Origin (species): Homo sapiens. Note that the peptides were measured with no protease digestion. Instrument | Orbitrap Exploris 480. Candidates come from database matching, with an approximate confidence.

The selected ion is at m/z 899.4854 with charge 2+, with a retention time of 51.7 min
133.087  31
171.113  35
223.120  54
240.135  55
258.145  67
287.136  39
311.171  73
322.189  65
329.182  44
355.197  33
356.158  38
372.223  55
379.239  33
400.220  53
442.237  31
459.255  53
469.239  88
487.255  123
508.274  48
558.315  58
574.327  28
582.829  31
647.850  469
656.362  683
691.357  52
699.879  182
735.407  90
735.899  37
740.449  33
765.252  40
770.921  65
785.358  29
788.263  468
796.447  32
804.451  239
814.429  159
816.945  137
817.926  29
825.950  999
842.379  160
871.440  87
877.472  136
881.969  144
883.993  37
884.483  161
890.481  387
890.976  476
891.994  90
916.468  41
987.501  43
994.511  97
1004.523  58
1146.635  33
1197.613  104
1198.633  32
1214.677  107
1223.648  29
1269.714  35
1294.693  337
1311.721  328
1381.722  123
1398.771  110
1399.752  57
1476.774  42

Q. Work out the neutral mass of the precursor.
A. Take the m/z, subtract 1.00728, multiply what remains by 2, and you get 1796.956 Da.

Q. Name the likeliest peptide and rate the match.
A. GLSAASPPLAETGAPRRF, 99%

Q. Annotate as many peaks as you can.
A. b2 at 171.113 | b3-18 at 240.135 | b3 at 258.145 | b4-18 at 311.171 | y2 at 322.189 | b4 at 329.182 | a5 at 372.223 | b5 at 400.220 | a6 at 459.255 | b6-18 at 469.239 | b6 at 487.255 | y4-17 at 558.315 | y12-17^2+ at 647.850 | y12^2+ at 656.362 | y13-17^2+ at 691.357 | y13^2+ at 699.879 | y14^2+ at 735.407 | y15^2+ at 770.921 | y7 at 804.451 | y16^2+ at 814.429 | b17^2+ at 816.945 | precursor-18^2+ at 890.481 | precursor-17^2+ at 890.976 | y8-17 at 916.468 | y9-17 at 987.501 | b11 at 994.511 | y9 at 1004.523 | y11 at 1214.677 | b14 at 1223.648 | y12-17 at 1294.693 | y12 at 1311.721 | y13-17 at 1381.722 | y13 at 1398.771 | b16 at 1476.774